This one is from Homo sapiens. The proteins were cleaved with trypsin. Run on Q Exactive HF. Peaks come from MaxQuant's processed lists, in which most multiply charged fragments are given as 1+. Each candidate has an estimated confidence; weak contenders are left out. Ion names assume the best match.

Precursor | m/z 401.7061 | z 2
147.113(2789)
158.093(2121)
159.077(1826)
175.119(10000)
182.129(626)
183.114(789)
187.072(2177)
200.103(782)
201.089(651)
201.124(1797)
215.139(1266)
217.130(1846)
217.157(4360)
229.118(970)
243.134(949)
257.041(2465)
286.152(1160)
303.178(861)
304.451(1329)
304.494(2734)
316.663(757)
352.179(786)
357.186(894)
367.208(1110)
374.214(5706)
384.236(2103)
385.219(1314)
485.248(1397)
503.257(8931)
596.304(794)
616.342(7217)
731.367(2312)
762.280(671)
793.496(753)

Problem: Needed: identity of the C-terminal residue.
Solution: Arginine, i.e. R.

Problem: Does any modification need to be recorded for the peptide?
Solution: Modifications to report: none.

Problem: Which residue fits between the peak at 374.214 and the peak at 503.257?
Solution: Between the peaks lies a gap of 129.043, matching glutamate (E), for which the residue mass is 129.043.

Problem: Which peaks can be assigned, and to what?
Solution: 175.12 is y1 +R; 303.18 is y2 +Q; 374.21 is y3 +A; 503.26 is y4 +E; 616.34 is y5 +L; 731.37 is y6 +D; 187.07 is b2 +AD; 158.09 is y1-NH3; 286.15 is y2-NH3; 357.19 is y3-NH3; 485.25 is y4-H2O; 159.08 is a2; 200.10 is internal AQ; 201.09 is internal EA; 201.12 is internal DL-CO; 215.14 is internal LE-CO; 229.12 is internal DL; 243.13 is internal LE

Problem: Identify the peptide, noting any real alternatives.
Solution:
1. ADLEAQR: near certain

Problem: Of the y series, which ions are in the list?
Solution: y1, y2, y3, y4, y5 and y6.

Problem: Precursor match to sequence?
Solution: Theory gives m/z 401.7063; the error is then -0.5 ppm.

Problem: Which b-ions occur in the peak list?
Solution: b2.